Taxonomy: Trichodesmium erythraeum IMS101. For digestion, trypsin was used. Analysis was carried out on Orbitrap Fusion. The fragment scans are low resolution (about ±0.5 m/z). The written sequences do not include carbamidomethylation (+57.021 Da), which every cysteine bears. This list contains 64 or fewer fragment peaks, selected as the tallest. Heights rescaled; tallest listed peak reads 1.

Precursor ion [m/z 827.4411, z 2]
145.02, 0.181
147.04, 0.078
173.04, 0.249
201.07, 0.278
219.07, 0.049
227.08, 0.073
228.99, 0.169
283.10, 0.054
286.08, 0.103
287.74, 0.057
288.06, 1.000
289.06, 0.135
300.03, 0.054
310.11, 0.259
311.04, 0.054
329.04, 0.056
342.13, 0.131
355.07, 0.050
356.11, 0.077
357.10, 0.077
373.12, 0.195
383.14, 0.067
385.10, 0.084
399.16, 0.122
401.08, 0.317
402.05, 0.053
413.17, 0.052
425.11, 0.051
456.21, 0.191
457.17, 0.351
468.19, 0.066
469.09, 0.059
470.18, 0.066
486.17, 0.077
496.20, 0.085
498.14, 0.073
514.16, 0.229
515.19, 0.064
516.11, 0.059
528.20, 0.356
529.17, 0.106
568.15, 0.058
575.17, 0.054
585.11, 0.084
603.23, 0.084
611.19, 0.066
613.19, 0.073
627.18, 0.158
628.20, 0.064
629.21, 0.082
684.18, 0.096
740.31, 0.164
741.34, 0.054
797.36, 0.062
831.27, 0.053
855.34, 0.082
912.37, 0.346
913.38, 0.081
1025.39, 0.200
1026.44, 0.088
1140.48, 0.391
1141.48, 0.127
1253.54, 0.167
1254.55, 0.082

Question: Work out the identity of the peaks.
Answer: 147.04 [y1+ +K], 310.11 [y2+ +Y], 457.17 [y3+ +F], 528.20 [y4+ +A], 627.18 [y5+ +V], 740.31 [y6+ +L], 855.34 [y7+ +D], 912.37 [y8+ +G], 1025.39 [y9+ +I], 1140.48 [y10+ +D], 1253.54 [y11+ +L], 173.04 [b2+ +TA], 288.06 [b3+ +D], 401.08 [b4+ +I], 514.16 [b5+ +L], 629.21 [b6+ +D], 383.14 [b4-H2O+], 496.20 [b5-H2O+], 611.19 [b6-H2O+], 145.02 [a2+], 373.12 [a4+], 486.17 [a5+], 402.05 [b4+ isotope], 515.19 [b5+ isotope], 529.17 [y4+ isotope], 628.20 [y5+ isotope], 913.38 [y8+ isotope], 1026.44 [y9+ isotope], 1141.48 [y10+ isotope], 1254.55 [y11+ isotope]

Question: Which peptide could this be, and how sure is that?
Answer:
1) TADILDIGDLVAFYK - secure

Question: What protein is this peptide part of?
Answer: Arginine--tRNA ligase (argS, Q10XL4), residues 187 to 201.

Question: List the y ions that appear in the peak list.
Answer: y1, y2, y3, y4, y5, y6, y7, y8, y9, y10 and y11.

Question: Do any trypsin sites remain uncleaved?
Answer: No site was missed.

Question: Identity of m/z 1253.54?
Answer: m/z 1253.54 is y11+: the last 11 residues (LDIGDLVAFYK), charge 1+.